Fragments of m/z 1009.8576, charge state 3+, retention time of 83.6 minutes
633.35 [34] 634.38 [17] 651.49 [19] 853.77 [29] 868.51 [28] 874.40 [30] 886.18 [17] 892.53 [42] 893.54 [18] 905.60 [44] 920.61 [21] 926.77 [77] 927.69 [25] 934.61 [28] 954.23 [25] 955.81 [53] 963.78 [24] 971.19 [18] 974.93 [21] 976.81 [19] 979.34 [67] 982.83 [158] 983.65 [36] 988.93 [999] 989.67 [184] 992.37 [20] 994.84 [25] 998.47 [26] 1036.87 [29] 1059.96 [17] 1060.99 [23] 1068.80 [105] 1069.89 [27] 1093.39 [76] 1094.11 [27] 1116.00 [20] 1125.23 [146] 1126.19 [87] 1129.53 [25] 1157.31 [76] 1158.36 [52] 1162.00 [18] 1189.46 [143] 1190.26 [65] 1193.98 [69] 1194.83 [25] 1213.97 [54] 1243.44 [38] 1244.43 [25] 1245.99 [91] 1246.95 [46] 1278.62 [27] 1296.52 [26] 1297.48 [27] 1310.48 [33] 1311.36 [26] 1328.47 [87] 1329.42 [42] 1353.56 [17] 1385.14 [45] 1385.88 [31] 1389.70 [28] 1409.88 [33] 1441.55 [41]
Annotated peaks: 633.35 = b6-H2O, 634.38 = b6-H2O+i, 892.53 = b8, 893.54 = b8+i, 982.83 = y16²⁺, 989.67 = b9-H2O, 1068.80 = y18²⁺, 1125.23 = y19²⁺, 1189.46 = y20²⁺, 1245.99 = y21²⁺, 1328.47 = b23²⁺
Leading candidate: YSGTEIKLDGEEFLIM(+15.99)REEEVLGILK (prob. 99%)
Modified residues: oxidation on M16
Formula: C135H219N31O45S
Mass error: -0.4 ppm
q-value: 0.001
Neutral mass: 3026.551 Da
Residues whose order the peaks leave open: Y1-E5, D9-G10, E11-G23, I24-K26

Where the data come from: The sample was sourced from Granulicella sp. The study tests how manganese, the trace element that best enhanced growth, changes the cytosolic proteome of two Acidobacteria strains (Granulicella sp. 5B5 and WH15) isolated from decaying wood. Cultures grown in PSYL5 medium with MnCl2 or without trace elements were harvested at day 4 in triplicate, and protein lanes were cut into gel slices for LC-MS/MS. Experimental condition: strain: 5B5; genome: CP046444; material: cells (cytosolic protein extract); time: day 4 of growth; medium: PSYL5 medium. Proteins were digested with trypsin. The spectra come from LTQ Orbitrap Velos, and fragmentation was by CID. Low-resolution MS/MS; allow 0.5 m/z on fragment masses.